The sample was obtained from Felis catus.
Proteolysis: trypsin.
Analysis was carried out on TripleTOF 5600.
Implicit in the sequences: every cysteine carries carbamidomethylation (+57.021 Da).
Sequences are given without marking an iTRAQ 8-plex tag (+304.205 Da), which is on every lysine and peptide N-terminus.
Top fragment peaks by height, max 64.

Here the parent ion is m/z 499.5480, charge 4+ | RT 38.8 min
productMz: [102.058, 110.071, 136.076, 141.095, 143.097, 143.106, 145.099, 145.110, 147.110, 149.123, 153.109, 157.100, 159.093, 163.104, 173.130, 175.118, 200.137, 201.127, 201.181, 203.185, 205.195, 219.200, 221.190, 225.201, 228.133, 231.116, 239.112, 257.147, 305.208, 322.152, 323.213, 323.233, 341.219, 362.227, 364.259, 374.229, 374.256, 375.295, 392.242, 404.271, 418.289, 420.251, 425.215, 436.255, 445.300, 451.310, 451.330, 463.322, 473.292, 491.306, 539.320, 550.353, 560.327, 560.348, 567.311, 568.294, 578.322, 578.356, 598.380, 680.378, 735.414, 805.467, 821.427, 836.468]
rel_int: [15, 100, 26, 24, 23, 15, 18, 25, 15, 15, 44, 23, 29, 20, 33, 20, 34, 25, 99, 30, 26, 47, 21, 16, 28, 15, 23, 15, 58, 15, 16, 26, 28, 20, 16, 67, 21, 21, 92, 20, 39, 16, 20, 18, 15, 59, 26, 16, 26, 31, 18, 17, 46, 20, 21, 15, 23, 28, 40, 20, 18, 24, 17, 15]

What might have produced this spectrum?
- SVSLNLLQTHFK | almost certain, 99%

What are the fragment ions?
H immonium = 110.071 | b1 = 392.242 | y1 = 451.310 | whole tag = 305.208 | b3-H2O = 560.327 | y2 = 598.380 | b2 = 491.306 | b3 = 578.356 | y9+++ = 473.292 | b5 = 805.467 | y6++ = 539.320 | a3 = 550.353 | a2 = 463.322

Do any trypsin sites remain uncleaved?
No missed sites.

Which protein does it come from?
DDHD domain containing 2 (DDHD2, A0ABI7Y7U7), residues 455 to 466.